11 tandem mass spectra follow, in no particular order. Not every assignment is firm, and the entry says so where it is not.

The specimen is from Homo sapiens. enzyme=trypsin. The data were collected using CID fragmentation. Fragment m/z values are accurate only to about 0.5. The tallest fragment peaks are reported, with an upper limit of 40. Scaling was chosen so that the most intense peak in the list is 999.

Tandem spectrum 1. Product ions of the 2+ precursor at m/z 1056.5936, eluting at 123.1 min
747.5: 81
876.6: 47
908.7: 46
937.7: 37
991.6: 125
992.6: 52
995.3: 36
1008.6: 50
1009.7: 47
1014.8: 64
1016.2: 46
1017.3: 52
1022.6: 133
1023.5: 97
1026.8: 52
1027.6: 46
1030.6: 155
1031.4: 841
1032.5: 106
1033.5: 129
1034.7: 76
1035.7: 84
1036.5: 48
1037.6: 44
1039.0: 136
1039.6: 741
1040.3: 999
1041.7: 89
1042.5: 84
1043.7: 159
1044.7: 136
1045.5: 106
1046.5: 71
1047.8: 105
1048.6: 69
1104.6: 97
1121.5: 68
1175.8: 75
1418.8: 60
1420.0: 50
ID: ILAIGLINEALDEGDAQK(+229.16), probability 75%
Labelled peaks: 747.5 y5; 876.6 y6; 991.6 y7; 1104.6 y8; 1175.8 y9; 1418.8 y11; 937.7 b9; 1008.6 b10; 1047.8 prec-H2O²⁺; 992.6 y7 13C; 1420.0 y11 13C

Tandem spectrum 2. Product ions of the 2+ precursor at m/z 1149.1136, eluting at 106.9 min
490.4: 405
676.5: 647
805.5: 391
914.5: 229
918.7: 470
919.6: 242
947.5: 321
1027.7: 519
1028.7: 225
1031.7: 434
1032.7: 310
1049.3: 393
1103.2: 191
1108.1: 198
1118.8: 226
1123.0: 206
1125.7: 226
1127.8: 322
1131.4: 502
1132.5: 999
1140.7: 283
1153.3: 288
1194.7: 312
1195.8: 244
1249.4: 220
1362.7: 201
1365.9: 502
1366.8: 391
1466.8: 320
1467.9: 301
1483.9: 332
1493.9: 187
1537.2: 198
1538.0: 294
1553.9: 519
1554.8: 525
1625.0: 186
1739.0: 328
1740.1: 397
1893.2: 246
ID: SLSSAINASTGNYLLESVNK(+229.16), probability 99%
Labelled peaks: 490.4 y2; 676.5 y4; 805.5 y5; 918.7 y6; 1031.7 y7; 1194.7 y8; 1365.9 y10; 1466.8 y11; 1553.9 y12; 1625.0 y13; 1739.0 y14; 1049.3 y18²⁺; 914.5 b10-H2O; 1362.7 b14-NH3; 919.6 y6 13C; 1032.7 y7 13C; 1195.8 y8 13C; 1366.8 y10 13C; 1467.9 y11 13C; 1554.8 y12 13C; 1740.1 y14 13C

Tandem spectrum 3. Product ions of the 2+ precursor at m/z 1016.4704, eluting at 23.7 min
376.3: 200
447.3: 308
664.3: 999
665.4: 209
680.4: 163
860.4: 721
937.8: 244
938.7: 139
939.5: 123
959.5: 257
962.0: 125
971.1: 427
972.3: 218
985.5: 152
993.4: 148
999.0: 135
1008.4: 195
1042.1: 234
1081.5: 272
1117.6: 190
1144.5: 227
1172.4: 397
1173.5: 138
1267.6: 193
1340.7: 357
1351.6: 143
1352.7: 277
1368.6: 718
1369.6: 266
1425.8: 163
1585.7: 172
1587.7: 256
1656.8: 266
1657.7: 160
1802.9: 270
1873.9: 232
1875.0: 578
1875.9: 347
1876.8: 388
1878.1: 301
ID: K(+229.16)SC(+57.02)C(+57.02)SC(+57.02)C(+57.02)PVGC(+57.02)AK(+229.16), probability 85%
Labelled peaks: 376.3 y1; 447.3 y2; 664.3 y4; 860.4 y6; 1267.6 y9; 1587.7 y11; 1172.4 b7; 1368.6 b9; 1425.8 b10; 1585.7 b11; 1656.8 b12; 1351.6 b9-NH3; 665.4 y4 13C; 1173.5 b7 13C; 1369.6 b9 13C

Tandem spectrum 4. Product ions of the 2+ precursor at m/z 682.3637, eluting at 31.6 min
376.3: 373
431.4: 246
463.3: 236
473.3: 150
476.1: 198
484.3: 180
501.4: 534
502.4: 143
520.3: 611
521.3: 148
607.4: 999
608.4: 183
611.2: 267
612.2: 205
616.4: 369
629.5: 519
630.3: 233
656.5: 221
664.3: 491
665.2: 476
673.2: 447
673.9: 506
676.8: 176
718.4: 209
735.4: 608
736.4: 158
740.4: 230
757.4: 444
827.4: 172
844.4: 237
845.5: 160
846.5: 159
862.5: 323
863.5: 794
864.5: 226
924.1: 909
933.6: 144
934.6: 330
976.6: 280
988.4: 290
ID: AANMLQQSGSK(+229.16), probability 99%
Labelled peaks: 376.3 y1; 463.3 y2; 520.3 y3; 607.4 y4; 735.4 y5; 863.5 y6; 976.6 y7; 501.4 b5; 757.4 b7; 844.4 b8; 988.4 b10; 718.4 y5-NH3; 484.3 b5-NH3; 740.4 b7-NH3; 827.4 b8-NH3; 473.3 a5; 611.2 b6-H2O or y9²⁺; 673.2 prec-H2O²⁺; 521.3 y3 13C; 608.4 y4 13C; 736.4 y5 13C; 864.5 y6 13C

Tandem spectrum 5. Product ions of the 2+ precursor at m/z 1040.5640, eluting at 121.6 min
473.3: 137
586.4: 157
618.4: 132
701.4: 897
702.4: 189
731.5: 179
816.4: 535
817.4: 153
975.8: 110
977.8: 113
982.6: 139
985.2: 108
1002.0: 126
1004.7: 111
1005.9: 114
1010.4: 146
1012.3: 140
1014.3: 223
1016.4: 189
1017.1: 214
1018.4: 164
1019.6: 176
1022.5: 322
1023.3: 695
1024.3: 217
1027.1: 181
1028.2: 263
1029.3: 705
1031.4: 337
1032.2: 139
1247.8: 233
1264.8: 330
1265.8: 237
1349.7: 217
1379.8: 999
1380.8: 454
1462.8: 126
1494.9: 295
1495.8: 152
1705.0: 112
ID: (+229.16)-DQLN(+0.98)DQYLELLEK(+229.16), probability 98%
Labelled peaks: 618.4 y3; 731.5 y4; 1264.8 y8; 1379.8 y9; 1494.9 y10; 473.3 b2; 586.4 b3; 701.4 b4; 816.4 b5; 1349.7 b9; 1462.8 b10; 1705.0 b12; 1247.8 y8-NH3; 1031.4 prec-H2O²⁺; 702.4 b4 13C; 817.4 b5 13C; 1265.8 y8 13C; 1380.8 y9 13C; 1495.8 y10 13C

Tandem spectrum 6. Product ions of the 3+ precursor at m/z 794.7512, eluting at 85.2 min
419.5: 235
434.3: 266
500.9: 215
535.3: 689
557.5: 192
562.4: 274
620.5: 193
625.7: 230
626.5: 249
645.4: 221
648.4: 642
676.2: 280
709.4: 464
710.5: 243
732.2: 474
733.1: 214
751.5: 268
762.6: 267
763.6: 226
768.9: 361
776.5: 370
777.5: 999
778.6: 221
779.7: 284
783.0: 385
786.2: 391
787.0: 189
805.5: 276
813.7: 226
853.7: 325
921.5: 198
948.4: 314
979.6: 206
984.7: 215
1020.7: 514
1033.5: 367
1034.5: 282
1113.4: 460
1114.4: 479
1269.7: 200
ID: (+229.16)-IPPYHYIHVLDQN(+0.98)SNVSR, probability 50%; alternatively (+229.16)-IPPYHYIHVLDQ(+0.98)NSNVSR, probability 35%; alternatively (+229.16)-IPPYHYIHVLDQNSN(+0.98)VSR, probability 10%
The fragments leave the site open.
Labelled peaks for the first candidate: 562.4 y5; 805.5 y7; 1033.5 y9; 1269.7 y11; 648.4 y16³⁺; 1020.7 y17²⁺; 419.5 b5²⁺; 500.9 b6²⁺; 557.5 b7²⁺; 732.2 b10²⁺; 853.7 b12²⁺; 1034.5 y9 13C

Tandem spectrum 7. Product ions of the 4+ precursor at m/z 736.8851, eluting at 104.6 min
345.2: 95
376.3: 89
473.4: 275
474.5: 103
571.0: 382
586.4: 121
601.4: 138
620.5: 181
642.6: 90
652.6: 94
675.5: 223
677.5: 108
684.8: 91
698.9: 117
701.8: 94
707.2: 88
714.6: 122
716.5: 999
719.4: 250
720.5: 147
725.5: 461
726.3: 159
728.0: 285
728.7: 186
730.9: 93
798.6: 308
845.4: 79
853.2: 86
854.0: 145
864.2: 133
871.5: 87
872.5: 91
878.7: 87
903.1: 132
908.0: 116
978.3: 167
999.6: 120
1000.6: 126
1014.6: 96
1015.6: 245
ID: (+229.16)-TSQN(+0.98)SELNNMQDLVEDYK(+229.16)K(+229.16), probability 20%; alternatively (+229.16)-TSQNSELN(+0.98)NMQDLVEDYK(+229.16)K(+229.16), probability 15%; alternatively (+229.16)-TSQNSELNN(+0.98)MQDLVEDYK(+229.16)K(+229.16), probability 15%
The fragments leave the site open.
Labelled peaks for the first candidate: 376.3 y1; 571.0 y5²⁺; 620.5 y6²⁺; 798.6 y9²⁺; 864.2 y10²⁺; 978.3 y12²⁺; 652.6 y12³⁺; 675.5 b10²⁺; 903.1 b14²⁺; 716.5 y2-NH3

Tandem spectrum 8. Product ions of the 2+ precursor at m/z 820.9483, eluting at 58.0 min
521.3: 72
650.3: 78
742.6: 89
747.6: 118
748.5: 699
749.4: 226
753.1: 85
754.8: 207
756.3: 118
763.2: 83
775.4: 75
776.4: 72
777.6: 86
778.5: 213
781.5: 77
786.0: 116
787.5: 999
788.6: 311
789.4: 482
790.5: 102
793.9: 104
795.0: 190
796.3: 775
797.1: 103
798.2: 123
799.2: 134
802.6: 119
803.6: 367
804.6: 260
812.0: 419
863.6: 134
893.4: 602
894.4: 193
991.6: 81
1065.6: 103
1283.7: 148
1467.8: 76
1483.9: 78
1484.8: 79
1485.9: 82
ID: (+229.16)-QYEQN(+0.98)SLTAK(+229.16), probability 99%
Labelled peaks: 748.5 y5; 863.6 y6; 991.6 y7; 1283.7 y9; 521.3 b2; 650.3 b3; 778.5 b4; 893.4 b5; 1065.6 a7; 812.0 prec-H2O²⁺; 749.4 y5 13C; 894.4 b5 13C

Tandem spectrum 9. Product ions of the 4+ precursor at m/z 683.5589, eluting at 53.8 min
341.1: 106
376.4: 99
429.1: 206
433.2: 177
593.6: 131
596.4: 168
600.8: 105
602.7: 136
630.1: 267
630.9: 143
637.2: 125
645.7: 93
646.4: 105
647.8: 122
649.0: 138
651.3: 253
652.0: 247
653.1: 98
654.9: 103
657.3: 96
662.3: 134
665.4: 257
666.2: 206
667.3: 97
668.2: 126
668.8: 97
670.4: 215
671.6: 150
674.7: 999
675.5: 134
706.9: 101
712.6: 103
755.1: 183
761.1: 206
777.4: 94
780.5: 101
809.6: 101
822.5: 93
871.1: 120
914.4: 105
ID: (+229.16)-AAFGGSGGR(+0.98)GSSSGGGYSSGSSSYGSGGR, probability 40%
Labelled peaks: 433.2 y5; 596.4 y6; 914.4 y10; 654.9 y14²⁺; 871.1 y20²⁺; 777.4 b7; 712.6 b15²⁺; 822.5 b17²⁺

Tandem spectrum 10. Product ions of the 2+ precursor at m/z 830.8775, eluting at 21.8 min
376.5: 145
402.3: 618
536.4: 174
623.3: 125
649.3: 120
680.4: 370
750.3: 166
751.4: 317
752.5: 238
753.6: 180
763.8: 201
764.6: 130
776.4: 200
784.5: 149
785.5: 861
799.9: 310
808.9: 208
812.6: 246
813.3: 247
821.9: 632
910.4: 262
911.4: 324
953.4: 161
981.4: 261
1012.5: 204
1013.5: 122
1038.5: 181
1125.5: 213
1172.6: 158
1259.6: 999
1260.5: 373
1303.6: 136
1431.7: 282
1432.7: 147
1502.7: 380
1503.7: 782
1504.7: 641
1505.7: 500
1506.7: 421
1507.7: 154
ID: (+229.16)-GDSC(+57.02)TC(+57.02)AGSC(+57.02)K(+229.16), probability 99%
Labelled peaks: 536.4 y2; 623.3 y3; 680.4 y4; 751.4 y5; 911.4 y6; 1012.5 y7; 1172.6 y8; 1259.6 y9; 402.3 b2; 649.3 b4; 750.3 b5; 910.4 b6; 981.4 b7; 1038.5 b8; 1125.5 b9; 953.4 a7; 376.5 y5²⁺ or y1; 821.9 prec-H2O²⁺; 1013.5 y7 13C; 1260.5 y9 13C

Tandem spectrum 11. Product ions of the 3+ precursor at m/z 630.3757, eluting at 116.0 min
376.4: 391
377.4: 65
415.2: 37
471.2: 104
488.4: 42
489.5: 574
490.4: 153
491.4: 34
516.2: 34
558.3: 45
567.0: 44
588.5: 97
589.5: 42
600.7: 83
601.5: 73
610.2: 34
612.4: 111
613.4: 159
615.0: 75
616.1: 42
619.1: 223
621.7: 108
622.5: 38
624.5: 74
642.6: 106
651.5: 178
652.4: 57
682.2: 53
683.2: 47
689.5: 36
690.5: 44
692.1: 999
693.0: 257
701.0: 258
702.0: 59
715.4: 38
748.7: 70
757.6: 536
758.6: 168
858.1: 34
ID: (+229.16)-C(+57.02)RVGDRAGVTVLK(+229.16), probability 60%
Labelled peaks: 376.4 y1; 489.5 y2; 588.5 y3; 689.5 y4; 651.5 b10²⁺; 701.0 b11²⁺; 757.6 b12²⁺; 642.6 b10-H2O²⁺; 692.1 b11-H2O²⁺; 377.4 y1 13C; 490.4 y2 13C; 589.5 y3 13C